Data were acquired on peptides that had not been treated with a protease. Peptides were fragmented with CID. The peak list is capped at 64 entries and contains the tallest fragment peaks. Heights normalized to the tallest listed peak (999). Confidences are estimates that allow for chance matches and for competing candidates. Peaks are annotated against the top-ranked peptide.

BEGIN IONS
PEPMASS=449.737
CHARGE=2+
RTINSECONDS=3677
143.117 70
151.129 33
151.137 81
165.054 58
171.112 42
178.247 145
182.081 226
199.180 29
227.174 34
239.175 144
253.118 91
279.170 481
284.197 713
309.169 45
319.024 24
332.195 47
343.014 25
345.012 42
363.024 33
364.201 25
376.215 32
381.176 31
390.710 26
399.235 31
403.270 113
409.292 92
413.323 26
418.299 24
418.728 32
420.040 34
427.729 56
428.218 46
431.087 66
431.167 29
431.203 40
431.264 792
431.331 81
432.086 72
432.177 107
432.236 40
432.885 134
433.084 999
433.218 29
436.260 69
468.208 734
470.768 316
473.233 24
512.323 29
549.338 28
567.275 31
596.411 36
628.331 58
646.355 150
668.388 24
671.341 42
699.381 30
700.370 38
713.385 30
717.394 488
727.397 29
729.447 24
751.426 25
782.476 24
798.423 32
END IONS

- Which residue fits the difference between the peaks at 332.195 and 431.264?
  The separation is 99.069, consistent with valine (V) at residue mass 99.068.

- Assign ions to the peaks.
  182.081 y1
253.118 y2
381.176 y3
468.208 y4
567.275 y5
332.195 b3
431.264 b4
646.355 b6
717.394 b7
699.381 b7-H2O
700.370 b7-NH3
403.270 a4
284.197 ALV internal

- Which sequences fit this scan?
  FALVSQAY, probability 0.99

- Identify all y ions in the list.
  y1, y2, y3, y4 and y5.

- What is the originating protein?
  COP9 signalosome complex subunit 8 (COPS8, Q99627), residues 118 to 125.